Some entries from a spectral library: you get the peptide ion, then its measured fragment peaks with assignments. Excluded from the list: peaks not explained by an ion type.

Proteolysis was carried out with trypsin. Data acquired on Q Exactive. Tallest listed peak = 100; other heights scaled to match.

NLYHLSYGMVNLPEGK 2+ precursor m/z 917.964
(136.076, 31) imm. Y|(186.124, 5) y2-H2O|
(193.098, 5) int. YG-CO|(199.108, 4) int. PE-CO|
(200.140, 19) a2|(204.135, 31) y2|
(221.093, 5) int. YG|(223.156, 5) int. HL-CO|
(227.103, 13) int. PE|(228.135, 12) b2|
(251.151, 12) int. HL|(273.136, 7) int. YH-CO|
(284.125, 7) int. PEG|(301.130, 14) int. YH|
(315.167, 9) y3-H2O|(333.177, 8) y3|
(391.198, 16) b3|(412.219, 11) y4-H2O|
(414.214, 9) int. LYH|(430.230, 100) y4|
(500.263, 9) a4|(511.232, 5) b4-NH3|
(528.257, 32) b4|(543.314, 14) y5|
(613.348, 14) a5|(641.343, 26) b5|
(657.359, 17) y6|(710.366, 5) b6-H2O|
(728.373, 13) b6|(756.426, 6) y7|
(873.429, 16) b7-H2O|(944.487, 15) y9|
(948.462, 20) b8|(1079.498, 27) b9|
(1107.552, 8) y10|(1178.568, 18) b10|
(1194.582, 36) y11|(1292.617, 26) b11|
(1307.667, 26) y12|(1405.685, 11) b12|
(1444.720, 12) y13
Confidence in the match: 99%